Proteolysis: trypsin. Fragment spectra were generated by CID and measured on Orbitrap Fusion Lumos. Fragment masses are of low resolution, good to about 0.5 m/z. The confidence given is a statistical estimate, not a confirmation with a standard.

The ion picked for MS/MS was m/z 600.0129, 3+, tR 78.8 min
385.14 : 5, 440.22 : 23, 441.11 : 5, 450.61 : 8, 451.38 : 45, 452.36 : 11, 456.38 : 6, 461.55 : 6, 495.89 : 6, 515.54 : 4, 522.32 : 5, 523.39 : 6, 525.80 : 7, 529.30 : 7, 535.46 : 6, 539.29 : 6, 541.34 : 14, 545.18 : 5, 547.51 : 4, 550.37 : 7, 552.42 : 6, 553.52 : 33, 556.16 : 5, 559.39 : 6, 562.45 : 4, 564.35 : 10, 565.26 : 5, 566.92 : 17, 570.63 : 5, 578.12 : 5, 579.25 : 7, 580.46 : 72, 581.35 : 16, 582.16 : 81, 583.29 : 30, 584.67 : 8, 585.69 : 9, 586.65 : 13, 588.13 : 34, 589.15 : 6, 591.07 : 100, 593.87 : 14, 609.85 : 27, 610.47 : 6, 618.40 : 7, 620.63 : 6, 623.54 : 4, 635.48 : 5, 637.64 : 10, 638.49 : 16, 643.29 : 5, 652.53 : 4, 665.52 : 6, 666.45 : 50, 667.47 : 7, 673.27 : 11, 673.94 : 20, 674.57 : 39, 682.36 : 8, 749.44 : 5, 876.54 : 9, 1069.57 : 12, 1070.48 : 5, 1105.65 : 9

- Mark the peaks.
  451.38 (y1), 495.89 (b6++), 539.29 (a2), 553.52 (b7++), 562.45 (y2-H2O), 566.92 (y7++), 580.46 (y2), 581.35 (y2 M+1), 609.85 (b8++), 638.49 (a3), 666.45 (b3), 667.47 (b3 M+1), 673.94 (y9++), 674.57 (b9++), 876.54 (b5), 1105.65 (b7)

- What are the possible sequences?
  (+304.21)-FDVPINDIEK(+304.21), probability 0.99